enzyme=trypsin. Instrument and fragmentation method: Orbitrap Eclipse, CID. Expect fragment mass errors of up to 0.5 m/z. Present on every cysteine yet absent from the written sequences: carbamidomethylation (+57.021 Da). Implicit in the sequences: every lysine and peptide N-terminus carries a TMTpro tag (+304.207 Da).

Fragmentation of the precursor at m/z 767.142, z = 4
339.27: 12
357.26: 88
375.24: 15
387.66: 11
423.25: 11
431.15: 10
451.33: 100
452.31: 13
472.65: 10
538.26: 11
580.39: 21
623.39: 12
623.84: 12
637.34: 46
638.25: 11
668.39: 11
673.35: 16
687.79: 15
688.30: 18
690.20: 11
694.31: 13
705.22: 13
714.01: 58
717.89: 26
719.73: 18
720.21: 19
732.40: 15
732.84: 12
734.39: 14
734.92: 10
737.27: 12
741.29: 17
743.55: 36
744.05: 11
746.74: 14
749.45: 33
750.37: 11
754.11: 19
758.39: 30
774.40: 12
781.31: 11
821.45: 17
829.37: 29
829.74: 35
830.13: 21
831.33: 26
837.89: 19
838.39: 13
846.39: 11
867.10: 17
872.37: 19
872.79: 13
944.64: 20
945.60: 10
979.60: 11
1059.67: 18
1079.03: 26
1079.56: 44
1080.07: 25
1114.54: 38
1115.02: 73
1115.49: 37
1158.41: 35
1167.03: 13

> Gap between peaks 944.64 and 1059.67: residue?
Between the peaks lies a gap of 115.03, matching aspartate (D), for which the residue mass is 115.03.

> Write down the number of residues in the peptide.
23 residues.

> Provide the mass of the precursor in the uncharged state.
A neutral mass of 3064.539 Da follows from (m/z − 1.00728) × 4.

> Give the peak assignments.
y1 +K 451.33
y2 +E 580.39
y3 +G 637.34
y5 +SN 838.39
y13(2+) 846.39
y17(3+) 741.29
b5 774.40
b7 +AV 944.64
b8 +D 1059.67
b17(2+) 1079.03
b18(2+) +A 1115.02
b19(2+) +S 1158.41
y4-NH3 734.39
y5-NH3 821.45
y1+i 452.31
y3+i 638.25
b7+i 945.60

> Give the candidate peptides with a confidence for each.
* AGDLLAVDWEWTGEHTAASNGEK 99%

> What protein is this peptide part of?
Hydrolase (KY5_5603, A0A291QG01), residues 78 to 100.

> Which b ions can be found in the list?
b5, b7, b8, b17, b18 and b19.

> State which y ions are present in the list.
y1, y2, y3, y5, y13 and y17.